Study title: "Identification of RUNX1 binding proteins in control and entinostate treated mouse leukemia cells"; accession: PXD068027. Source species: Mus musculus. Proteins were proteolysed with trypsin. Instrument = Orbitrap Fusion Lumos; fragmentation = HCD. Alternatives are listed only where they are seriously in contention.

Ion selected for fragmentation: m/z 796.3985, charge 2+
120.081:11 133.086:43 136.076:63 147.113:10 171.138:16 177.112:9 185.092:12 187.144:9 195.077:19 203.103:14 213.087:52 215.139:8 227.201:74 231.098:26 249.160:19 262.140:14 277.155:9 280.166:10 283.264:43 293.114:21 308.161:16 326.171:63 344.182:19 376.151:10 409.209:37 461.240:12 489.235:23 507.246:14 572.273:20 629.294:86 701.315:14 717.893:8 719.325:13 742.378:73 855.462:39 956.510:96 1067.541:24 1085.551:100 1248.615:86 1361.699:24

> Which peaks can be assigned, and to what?
y1 = 147.113, y2 = 262.140, y3 = 409.209, y4 = 572.273, y5 = 629.294, y6 = 742.378, y7 = 855.462, y8 = 956.510, y9 = 1085.551, y10 = 1248.615, y11 = 1361.699, b2 = 231.098, b3 = 344.182, b4 = 507.246, y9-18 = 1067.541, b2-18 = 213.087, b3-18 = 326.171, b4-18 = 489.235, b6-18 = 719.325, a2 = 203.103, int(TL-28) = 187.144, int(TL) = 215.139, int(LY-28) = 249.160, int(LY) = 277.155, int(YE) = 293.114, imm(F) = 120.081, imm(Y) = 136.076

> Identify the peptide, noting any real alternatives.
ETLYETIIGYFDK
Probability: 99%

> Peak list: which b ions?
b2, b3 and b4.